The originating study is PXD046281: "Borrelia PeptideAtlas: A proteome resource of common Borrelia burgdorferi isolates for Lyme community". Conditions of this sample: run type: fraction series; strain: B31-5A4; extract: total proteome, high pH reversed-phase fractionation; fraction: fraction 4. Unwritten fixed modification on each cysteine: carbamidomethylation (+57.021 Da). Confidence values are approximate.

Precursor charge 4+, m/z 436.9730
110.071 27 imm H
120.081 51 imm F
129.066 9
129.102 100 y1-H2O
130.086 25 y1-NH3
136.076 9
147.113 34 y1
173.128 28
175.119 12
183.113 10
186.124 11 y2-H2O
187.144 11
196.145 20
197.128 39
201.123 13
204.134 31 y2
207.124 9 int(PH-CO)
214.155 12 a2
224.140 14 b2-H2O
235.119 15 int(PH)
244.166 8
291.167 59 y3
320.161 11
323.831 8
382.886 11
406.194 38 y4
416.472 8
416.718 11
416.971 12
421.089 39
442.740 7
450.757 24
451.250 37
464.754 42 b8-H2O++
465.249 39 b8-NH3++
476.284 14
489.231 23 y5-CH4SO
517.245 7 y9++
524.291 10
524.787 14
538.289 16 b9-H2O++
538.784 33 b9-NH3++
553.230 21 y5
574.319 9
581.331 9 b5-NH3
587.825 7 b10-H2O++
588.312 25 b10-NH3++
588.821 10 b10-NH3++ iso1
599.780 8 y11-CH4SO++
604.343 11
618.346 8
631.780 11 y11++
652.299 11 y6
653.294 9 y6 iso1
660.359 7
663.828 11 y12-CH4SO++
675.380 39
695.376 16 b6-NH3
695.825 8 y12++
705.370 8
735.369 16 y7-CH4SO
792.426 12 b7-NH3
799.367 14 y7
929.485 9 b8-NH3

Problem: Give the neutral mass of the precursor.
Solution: 1743.863 Da, found by subtracting 1.00728 from the m/z and multiplying the difference by 4.

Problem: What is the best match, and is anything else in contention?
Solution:
1) QILKDNPHFVM[Oxidation]DSGK (0.99)

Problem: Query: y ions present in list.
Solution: y1, y2, y3, y4, y5, y6, y7, y9, y11 and y12.

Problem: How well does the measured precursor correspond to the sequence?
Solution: Error in ppm: +0.9 (calculated m/z 436.9726).